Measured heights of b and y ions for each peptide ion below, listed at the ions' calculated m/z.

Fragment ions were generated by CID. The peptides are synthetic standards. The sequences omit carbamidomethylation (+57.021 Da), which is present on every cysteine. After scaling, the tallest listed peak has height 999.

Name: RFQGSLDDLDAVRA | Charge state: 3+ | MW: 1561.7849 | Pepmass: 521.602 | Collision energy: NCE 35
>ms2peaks
246.156, 242 y2; 266.148, 16 y5^2; 304.177, 32 b2; 322.690, 81 y6^2; 345.224, 354 y3; 380.203, 64 y7^2; 402.704, 81 b7^2; 416.262, 451 y4
432.235, 81 b3; 437.717, 97 y8^2; 460.217, 322 b8^2; 489.257, 48 b4; 494.259, 290 y9^2; 531.289, 999 y5; 537.775, 16 y10^2; 566.286, 48 y11^2
574.273, 805 b10^2; 576.289, 97 b5; 609.791, 419 b11^2; 630.315, 16 y12^2; 644.373, 113 y6; 659.325, 709 b12^2; 689.373, 129 b6; 703.849, 32 y13^2
737.376, 193 b13^2; 759.400, 64 y7; 804.400, 81 b7; 874.427, 48 y8; 919.427, 242 b8
$$$$

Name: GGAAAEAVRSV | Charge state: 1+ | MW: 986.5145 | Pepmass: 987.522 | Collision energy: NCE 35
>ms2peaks
328.162, 55 b5; 361.219, 55 y3; 457.204, 83 b6; 460.288, 55 y4; 528.241, 250 b7; 531.325, 805 y5; 627.310, 222 b8; 660.367, 55 y6
731.405, 83 y7; 783.411, 999 b9; 802.442, 111 y8; 870.443, 333 b10; 873.479, 139 y9; 930.500, 28 y10
$$$$

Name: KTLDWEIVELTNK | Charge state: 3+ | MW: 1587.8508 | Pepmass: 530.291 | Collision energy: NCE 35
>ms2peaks
229.634, 40 b4^2; 230.150, 30 b2; 238.147, 20 y4^2; 261.156, 120 y2; 302.669, 70 y5^2; 322.674, 30 b5^2; 343.234, 90 b3; 352.203, 370 y6^2
362.203, 430 y3; 387.195, 160 b6^2; 408.745, 290 y7^2; 443.737, 519 b7^2; 458.261, 110 b4; 473.266, 150 y8^2; 475.287, 350 y4; 493.271, 829 b8^2
557.793, 390 b9^2; 566.306, 80 y9^2; 604.330, 999 y5; 614.335, 450 b10^2; 623.819, 80 y10^2; 644.340, 140 b5; 664.858, 280 b11^2; 680.361, 270 y11^2
703.398, 719 y6; 721.880, 70 b12^2; 730.885, 50 y12^2; 773.383, 549 b6; 816.483, 100 y7; 886.467, 539 b7; 945.525, 20 y8; 985.535, 130 b8
1114.578, 80 b9
$$$$

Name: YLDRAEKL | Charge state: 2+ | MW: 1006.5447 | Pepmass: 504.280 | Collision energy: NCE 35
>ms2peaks
260.197, 148 y2; 277.155, 197 b2; 308.692, 37 y5^2; 366.206, 37 y6^2; 374.685, 12 b6^2; 389.239, 12 y3; 392.182, 99 b3; 422.748, 99 y7^2
438.732, 530 b7^2; 460.277, 25 y4; 548.283, 49 b4; 616.378, 148 y5; 619.320, 111 b5; 731.405, 419 y6; 748.362, 999 b6; 844.489, 37 y7
876.457, 148 b7
$$$$

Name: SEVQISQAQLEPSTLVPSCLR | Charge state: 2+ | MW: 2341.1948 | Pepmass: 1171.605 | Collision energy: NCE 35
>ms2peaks
535.266, 20 y4; 557.293, 10 b5; 629.827, 10 y11^2; 632.318, 809 y5; 644.325, 20 b6; 731.387, 170 y6; 772.384, 30 b7; 843.421, 60 b8
844.471, 30 y7; 893.462, 20 y16^2; 945.519, 100 y8; 950.004, 20 y17^2; 971.479, 100 b9; 1014.033, 30 y18^2; 1032.551, 30 y9; 1063.567, 40 y19^2
1084.563, 200 b10; 1128.089, 90 y20^2; 1129.603, 999 y10; 1213.606, 350 b11; 1258.646, 290 y11; 1310.659, 10 b12; 1371.730, 110 y12; 1397.691, 30 b13
1498.738, 20 b14; 1499.789, 110 y13; 1570.826, 60 y14; 1611.822, 100 b15; 1698.884, 30 y15; 1710.891, 709 b16; 1785.916, 70 y16; 1894.976, 10 b18
$$$$